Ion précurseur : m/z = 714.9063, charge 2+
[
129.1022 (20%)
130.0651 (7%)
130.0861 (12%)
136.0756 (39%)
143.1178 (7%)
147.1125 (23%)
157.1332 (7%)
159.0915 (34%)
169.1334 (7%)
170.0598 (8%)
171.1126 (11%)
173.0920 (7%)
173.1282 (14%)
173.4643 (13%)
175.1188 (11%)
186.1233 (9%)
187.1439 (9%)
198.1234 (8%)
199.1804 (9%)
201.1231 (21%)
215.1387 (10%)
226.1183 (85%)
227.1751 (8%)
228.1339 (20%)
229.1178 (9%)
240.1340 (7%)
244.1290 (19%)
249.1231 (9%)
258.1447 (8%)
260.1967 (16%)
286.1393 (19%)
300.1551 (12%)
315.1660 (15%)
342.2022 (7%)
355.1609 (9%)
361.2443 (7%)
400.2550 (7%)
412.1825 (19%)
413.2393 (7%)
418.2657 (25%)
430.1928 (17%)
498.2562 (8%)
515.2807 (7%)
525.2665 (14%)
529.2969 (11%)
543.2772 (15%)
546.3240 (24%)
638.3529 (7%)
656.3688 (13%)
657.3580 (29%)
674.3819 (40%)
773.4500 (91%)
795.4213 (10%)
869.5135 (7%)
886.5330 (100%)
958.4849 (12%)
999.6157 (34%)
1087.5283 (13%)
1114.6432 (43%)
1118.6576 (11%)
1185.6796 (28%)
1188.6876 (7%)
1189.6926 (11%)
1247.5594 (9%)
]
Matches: {"GSVADILVQQGTLK": "99%"}
Calculated monoisotopic mass: 1427.7984 Da
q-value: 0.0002
Labelled peaks: y1 +K = 147.1125; y2 +L = 260.1967; y3 +T = 361.2443; y4 +G = 418.2657; y5 +Q = 546.3240; y6 +Q = 674.3819; y7 +V = 773.4500; y8 +L = 886.5330; y9 +I = 999.6157; y10 +D = 1114.6432; y11 +A = 1185.6796; b3 +GSV = 244.1290; b4 +A = 315.1660; b5 +D = 430.1928; b6 +I = 543.2772; y1-H2O = 129.1022; y1-NH3 = 130.0861; y4-H2O = 400.2550; y5-NH3 = 529.2969; y6-NH3 = 657.3580; y8-NH3 = 869.5135; b3-H2O = 226.1183; b5-H2O = 412.1825; b6-H2O = 525.2665; b7-H2O = 638.3529; a6 = 515.2807; int(VA-CO) = 143.1178; int(VA) = 171.1126; int(TL-CO) = 187.1439; int(IL-CO) = 199.1804; int(DI-CO) = 201.1231; int(TL) = 215.1387; int(IL) = 227.1751; int(VQ) = 228.1339; int(DI) = 229.1178; int(SVA-H2O) = 240.1340; int(SVA) = 258.1447; int(VAD) = 286.1393; int(ADI) = 300.1551; int(DIL) = 342.2022; int(ADIL) = 413.2393

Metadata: Cleaved with trypsin. Which instrument and fragmentation? Orbitrap Fusion and HCD.